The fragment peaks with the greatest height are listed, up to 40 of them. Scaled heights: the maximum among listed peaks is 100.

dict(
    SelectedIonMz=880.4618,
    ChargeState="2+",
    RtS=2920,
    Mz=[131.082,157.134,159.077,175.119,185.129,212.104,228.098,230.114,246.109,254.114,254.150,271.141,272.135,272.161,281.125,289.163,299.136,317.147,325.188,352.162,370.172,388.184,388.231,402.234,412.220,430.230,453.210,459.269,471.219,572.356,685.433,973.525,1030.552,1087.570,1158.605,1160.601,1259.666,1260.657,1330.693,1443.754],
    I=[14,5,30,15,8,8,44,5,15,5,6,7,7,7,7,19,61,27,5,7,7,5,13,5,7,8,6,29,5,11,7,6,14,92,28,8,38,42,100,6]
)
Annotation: {"a2": 131.082, "int. AI-CO": 157.134, "b2": 159.077, "y1": 175.119, "int. AI": 185.129, "int. ASA-H2O": 212.104, "b3-H2O": 228.098, "int. ASA": 230.114, "b3": 246.109, "int. SAI-H2O": 254.150, "y2-NH3": 272.135, "int. SAI": 272.161, "y2": 289.163, "b4-H2O": 299.136, "b4": 317.147, "y3": 388.231, "a5": 402.234, "b5-H2O": 412.220, "b5": 430.230, "y4": 459.269, "y5": 572.356, "y6": 685.433, "y8": 973.525, "y9": 1030.552, "y10": 1087.570, "y11": 1158.605, "y12": 1259.666, "y13": 1330.693}
Candidate: SASAIATAGGC[Carbamidomethyl]QLLAVNR - 99%
Precursor error: +2.5 ppm | Matched intensity: 85% | Source protein: Cyclic nucleotide-binding domain protein (FUT82_03975, A0A0B7GWG4) | Location: 257-274 | Precursor neutral mass: 1758.909 Da | Residues whose order the peaks leave open: S1-A2, C11-Q12

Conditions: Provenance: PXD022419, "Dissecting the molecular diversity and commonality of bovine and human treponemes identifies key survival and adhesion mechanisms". Experimental condition: material: cell pellet. Protease for the digest: trypsin. MS used: Q Exactive.